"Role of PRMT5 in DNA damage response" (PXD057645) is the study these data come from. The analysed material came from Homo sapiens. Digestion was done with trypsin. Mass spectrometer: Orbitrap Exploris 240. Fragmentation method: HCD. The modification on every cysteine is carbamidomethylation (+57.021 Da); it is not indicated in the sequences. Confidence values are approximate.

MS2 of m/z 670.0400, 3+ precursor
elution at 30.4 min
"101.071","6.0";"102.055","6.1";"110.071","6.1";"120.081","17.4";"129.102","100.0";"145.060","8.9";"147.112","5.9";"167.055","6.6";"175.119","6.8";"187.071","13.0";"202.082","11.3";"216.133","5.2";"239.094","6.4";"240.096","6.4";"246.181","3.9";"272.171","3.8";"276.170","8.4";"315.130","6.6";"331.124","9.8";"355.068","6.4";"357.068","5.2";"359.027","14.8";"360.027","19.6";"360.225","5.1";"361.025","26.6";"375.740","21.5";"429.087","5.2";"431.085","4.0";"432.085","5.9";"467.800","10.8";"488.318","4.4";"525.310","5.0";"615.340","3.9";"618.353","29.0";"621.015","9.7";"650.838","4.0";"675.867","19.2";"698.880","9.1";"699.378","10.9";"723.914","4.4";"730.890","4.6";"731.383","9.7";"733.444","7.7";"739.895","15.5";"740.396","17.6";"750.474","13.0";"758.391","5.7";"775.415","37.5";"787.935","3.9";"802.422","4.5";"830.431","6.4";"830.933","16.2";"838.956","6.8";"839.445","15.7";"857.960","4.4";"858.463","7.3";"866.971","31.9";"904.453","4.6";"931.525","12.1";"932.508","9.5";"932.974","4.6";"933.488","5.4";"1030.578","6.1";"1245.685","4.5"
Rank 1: FKGTESISKVSEQVKNVK (high, 90%)
Modifications: none
Elemental formula: C88H150N24O29
Theoretical neutral mass: 2007.1001 Da
Precursor mass error: -0.9 ppm
Intensity explained: 32%
Bond coverage: 9 of 17
From protein: Peptidyl-prolyl cis-trans isomerase FKBP3 (FKBP3, Q00688)
Neutral mass: 2007.098 Da
Stretches of unproven order: G3-T4, E5-K9, S11-V14
What each peak is:
- 147.112: y1
- 246.181: y2
- 360.225: y3
- 488.318: y4
- 931.525: y8
- 1030.578: y9
- 787.935: y14++
- 866.971: y16++
- 621.015: y17+++
- 276.170: b2
- 129.102: y1-H2O
- 857.960: y16-H2O++
- 858.463: y16-NH3++
- 101.071: immonium Q
- 102.055: immonium E
- 120.081: immonium F